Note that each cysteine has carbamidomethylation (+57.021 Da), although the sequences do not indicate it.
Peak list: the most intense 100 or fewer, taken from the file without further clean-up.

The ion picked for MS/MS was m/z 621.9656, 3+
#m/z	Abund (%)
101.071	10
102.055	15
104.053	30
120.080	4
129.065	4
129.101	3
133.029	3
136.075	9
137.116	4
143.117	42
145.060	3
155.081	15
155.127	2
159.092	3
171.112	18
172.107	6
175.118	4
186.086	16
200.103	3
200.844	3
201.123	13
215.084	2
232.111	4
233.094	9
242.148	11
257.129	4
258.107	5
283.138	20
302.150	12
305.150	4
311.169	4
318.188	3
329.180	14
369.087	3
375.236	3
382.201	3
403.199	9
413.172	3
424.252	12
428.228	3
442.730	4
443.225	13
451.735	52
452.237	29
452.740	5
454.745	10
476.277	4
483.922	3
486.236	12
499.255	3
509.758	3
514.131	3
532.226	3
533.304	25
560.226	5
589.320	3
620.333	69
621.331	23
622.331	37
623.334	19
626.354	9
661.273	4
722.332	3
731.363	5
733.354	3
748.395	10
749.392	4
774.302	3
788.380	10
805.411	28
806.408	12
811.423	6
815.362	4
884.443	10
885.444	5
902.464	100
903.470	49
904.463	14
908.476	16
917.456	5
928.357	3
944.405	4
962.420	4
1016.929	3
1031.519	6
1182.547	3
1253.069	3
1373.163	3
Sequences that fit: {"GIMTTGSGQEPGQSGTSLR": "99%"}
Calculated mass: 1862.8792 Da
Precursor error: -2.3 ppm
Bonds covered: 11 of 18
Organism: Homo sapiens
Order not fixed by the main ion series: G1-I2, T5-E10, S17-L18
Ion assignments:
  101.07 Q immonium
  102.06 E immonium
  104.05 M immonium
  143.12 a_2
  145.06 int(GS)
  155.08 int(PG)
  171.11 b_2
  175.12 y_1
  186.09 int(GQ)
  201.12 int(SL)
  215.08 int(MT-H2O)
  233.09 int(MT)
  258.11 int(QE)
  283.14 int(PGQ)
  302.15 b_3
  375.24 y_3
  403.20 b_4
  442.73 y_9-H2O 2+
  443.23 y_9-NH3 2+
  451.74 y_9 2+
  452.24 y_9 2+ 13C
  452.74 y_9 2+ 13C2
  476.28 y_4
  486.24 b_5-H2O
  533.30 y_5
  620.33 y_6
  621.33 y_6 13C
  731.36 y_7-NH3
  748.40 y_7
  749.39 y_7 13C
  788.38 y_8-NH3
  805.41 y_8
  806.41 y_8 13C
  815.36 b_9-H2O
  902.46 y_9
  903.47 y_9 13C
  944.41 b_10-H2O
  962.42 b_10

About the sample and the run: Taxonomy: Homo sapiens. Digested with trypsin. Fragmentation type: HCD.